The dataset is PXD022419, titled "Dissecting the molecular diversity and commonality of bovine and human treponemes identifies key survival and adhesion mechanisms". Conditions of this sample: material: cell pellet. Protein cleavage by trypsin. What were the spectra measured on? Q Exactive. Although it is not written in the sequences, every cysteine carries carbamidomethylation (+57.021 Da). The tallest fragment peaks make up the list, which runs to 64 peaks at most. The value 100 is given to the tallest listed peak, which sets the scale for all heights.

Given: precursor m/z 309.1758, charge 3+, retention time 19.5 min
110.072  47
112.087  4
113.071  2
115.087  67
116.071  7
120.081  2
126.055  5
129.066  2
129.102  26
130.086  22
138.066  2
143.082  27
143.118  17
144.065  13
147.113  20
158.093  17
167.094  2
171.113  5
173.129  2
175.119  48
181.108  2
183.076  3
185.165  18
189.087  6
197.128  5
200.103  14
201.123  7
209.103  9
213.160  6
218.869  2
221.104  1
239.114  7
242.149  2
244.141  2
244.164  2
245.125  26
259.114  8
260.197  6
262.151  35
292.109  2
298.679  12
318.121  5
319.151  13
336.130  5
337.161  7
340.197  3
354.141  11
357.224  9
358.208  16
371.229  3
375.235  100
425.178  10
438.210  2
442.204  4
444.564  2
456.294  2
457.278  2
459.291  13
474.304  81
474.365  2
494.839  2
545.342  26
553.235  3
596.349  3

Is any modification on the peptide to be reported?
No, nothing to report.

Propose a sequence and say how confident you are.
IDTHAQIK
Posterior probability: 95%

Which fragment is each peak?
imm H at 110.07, y1-18 at 129.10, y1-17 at 130.09, y1 at 147.11, a2 at 201.12, y2 at 260.20, y5^2 at 298.68, y6-18^2 at 340.20, y3-17 at 371.23, y4 at 459.29, y5 at 596.35

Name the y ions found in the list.
y1, y2, y4 and y5.

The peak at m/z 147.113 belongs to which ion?
Assignment for m/z 147.113: y1, i.e. the last residue (K), charge 1+.